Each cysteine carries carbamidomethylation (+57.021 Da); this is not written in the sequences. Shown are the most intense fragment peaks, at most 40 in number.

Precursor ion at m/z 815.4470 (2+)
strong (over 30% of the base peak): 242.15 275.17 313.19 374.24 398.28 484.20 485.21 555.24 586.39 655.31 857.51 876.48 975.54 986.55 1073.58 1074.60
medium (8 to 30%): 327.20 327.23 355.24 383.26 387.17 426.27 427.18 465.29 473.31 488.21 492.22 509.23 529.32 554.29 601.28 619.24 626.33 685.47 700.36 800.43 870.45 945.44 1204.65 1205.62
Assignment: AAVALMSEGDVLVVAGK
Estimated confidence: high
Formula: C71H124N18O23S | Precursor error: -0.8 ppm | Bonds covered: 11 of 16 | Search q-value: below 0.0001
Fragment ions:
y3 +AGK	275.17
y4 +V	374.24
y5 +V	473.31
y6 +L	586.39
y7 +V	685.47
y9 +GD	857.51
y10 +E	986.55
y11 +S	1073.58
y12 +M	1204.65
b3 +AAV	242.15
b4 +A	313.19
b5 +L	426.27
b10	945.44
b7-H2O	626.33
AVAL internal	355.24

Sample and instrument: In terms of species, the sample is from Caulobacter vibrioides NA1000. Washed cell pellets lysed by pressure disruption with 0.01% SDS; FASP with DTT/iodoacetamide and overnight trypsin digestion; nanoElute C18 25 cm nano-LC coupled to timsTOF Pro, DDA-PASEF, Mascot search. The digestion used trypsin. Tandem mass spectra were obtained on timsTOF Pro.